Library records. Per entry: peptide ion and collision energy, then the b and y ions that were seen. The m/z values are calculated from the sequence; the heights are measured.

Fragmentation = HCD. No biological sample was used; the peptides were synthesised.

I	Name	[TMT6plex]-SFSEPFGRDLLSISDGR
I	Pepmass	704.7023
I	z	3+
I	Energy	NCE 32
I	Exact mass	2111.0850
peak,Mass,Height %,annotation
1,175.119,5,y1
2,232.140,100,y2
3,317.202,5,b1
4,434.199,2,y4
5,464.271,2,b2
6,547.283,2,y5
7,551.303,5,b3
8,569.298,8,b8++
9,626.812,15,b9++
10,634.315,10,y6
11,680.345,43,b4
12,683.354,5,b10++
13,716.881,55,y13++
14,739.896,8,b11++
15,747.400,8,y7
16,783.412,10,b12++
17,824.918,2,y15++
18,839.954,5,b13++
19,860.484,8,y8
20,883.470,5,b14++
21,898.452,5,y16++
22,924.466,2,b6
23,940.983,88,b15++
24,969.494,5,b16++
25,975.511,5,y9
//

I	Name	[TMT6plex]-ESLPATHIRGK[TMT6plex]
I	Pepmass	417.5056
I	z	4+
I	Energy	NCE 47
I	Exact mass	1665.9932
peak,Mass,Height %,annotation
1,295.203,2,y3++
2,351.745,7,y4++
3,359.213,95,b1
4,376.276,5,y1
5,420.274,6,y5++
6,433.297,24,y2
7,446.245,100,b2
8,470.798,8,y6++
9,506.317,11,y7++
10,554.843,6,y8++
11,559.329,17,b3
12,589.398,2,y3
//

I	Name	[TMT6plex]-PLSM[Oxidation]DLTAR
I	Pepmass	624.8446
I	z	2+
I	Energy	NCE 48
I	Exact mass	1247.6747
peak,Mass,Height %,annotation
1,175.119,100,y1
2,246.156,27,y2
3,327.223,7,b1
4,347.204,9,y3
5,440.307,29,b2
6,460.288,75,y4
7,527.339,19,b3
8,575.315,9,y5
9,789.401,4,b5
//

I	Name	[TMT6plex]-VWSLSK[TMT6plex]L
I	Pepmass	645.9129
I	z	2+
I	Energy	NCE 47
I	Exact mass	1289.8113
peak,Mass,Height %,annotation
1,329.239,100,b1
2,489.360,19,y2
3,515.318,33,b2
4,576.392,35,y3
5,602.350,42,b3
6,689.476,12,y4
7,715.434,10,b4
8,776.508,17,y5
9,802.466,8,b5
10,962.587,10,y6
//

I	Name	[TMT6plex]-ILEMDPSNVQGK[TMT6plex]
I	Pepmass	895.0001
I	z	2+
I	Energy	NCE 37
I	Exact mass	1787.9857
peak,Mass,Height %,annotation
1,343.254,66,b1
2,376.276,21,y1
3,433.297,45,y2
4,456.338,33,b2
5,561.356,34,y3
6,585.381,53,b3
7,660.424,16,y4
8,716.421,16,b4
9,774.467,9,y5
10,831.448,100,b5
11,861.499,5,y6
12,958.552,88,y7
13,1015.533,3,b7
14,1073.579,9,y8
15,1129.576,11,b8
16,1204.619,6,y9
17,1228.645,4,b9
18,1333.662,5,y10
19,1356.703,2,b10
20,1446.746,7,y11
//

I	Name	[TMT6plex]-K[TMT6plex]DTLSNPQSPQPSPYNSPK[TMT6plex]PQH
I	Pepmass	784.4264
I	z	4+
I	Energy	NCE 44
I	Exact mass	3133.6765
peak,Mass,Height %,annotation
1,156.077,32,y1
2,284.135,1,y2
3,294.218,1,b1++
4,351.731,28,b2++
5,381.188,19,y3
6,402.255,15,b3++
7,418.253,4,y5++
8,458.797,15,b4++
9,461.769,2,y6++
10,502.313,26,b5++
11,518.790,2,y7++
12,559.335,100,b6++
13,587.428,5,b1
14,607.861,14,b7++
15,648.849,6,y9++
16,671.890,26,b8++
17,692.365,2,y10++
18,702.455,11,b2
19,715.406,9,b9++
20,738.446,5,y4
21,763.933,1,b10++
22,803.503,5,b3
23,835.499,15,y5
24,922.531,7,y6
25,1003.619,6,b5
26,1036.574,5,y7
27,1117.662,23,b6
28,1199.637,2,y8
29,1296.690,6,y9
30,1342.773,3,b8
31,1383.722,2,y10
32,1480.775,2,y11
//

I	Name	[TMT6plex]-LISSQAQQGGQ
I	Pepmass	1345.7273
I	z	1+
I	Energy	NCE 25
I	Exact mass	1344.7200
peak,Mass,Height %,annotation
1,343.254,20,b1
2,389.178,8,y4
3,456.338,49,b2
4,517.237,8,y5
5,543.370,31,b3
6,588.274,6,y6
7,630.402,23,b4
8,716.332,5,y7
9,758.461,66,b5
10,803.364,6,y8
11,829.498,79,b6
12,890.396,12,y9
13,957.557,100,b7
14,1003.480,11,y10
15,1085.615,100,b8
16,1142.637,35,b9
17,1199.658,41,b10
//

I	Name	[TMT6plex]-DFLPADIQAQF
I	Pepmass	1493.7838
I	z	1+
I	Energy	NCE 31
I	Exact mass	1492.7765
peak,Mass,Height %,annotation
1,294.145,2,y2
2,345.197,15,b1
3,492.266,45,b2
4,493.241,2,y4
5,605.350,81,b3
6,702.402,8,b4
7,773.440,12,b5
8,888.466,100,b6
9,889.441,9,y8
10,1001.551,23,b7
11,1002.525,2,y9
12,1129.609,29,b8
13,1200.646,16,b9
14,1328.705,11,b10
//

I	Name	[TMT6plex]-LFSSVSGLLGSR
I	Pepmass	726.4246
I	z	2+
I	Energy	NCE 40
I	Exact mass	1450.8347
peak,Mass,Height %,annotation
1,175.119,70,y1
2,262.151,10,y2
3,319.172,17,y3
4,343.254,100,b1
5,432.257,15,y4
6,490.323,35,b2
7,545.341,5,y5
8,577.355,21,b3
9,602.362,15,y6
10,664.387,45,b4
11,689.394,26,y7
12,763.455,23,b5
13,788.462,14,y8
14,850.487,14,b6
15,875.495,19,y9
16,907.509,52,b7
17,962.527,27,y10
18,1020.593,24,b8
19,1109.595,49,y11
20,1133.677,5,b9
21,1190.698,2,b10
22,1277.730,12,b11
//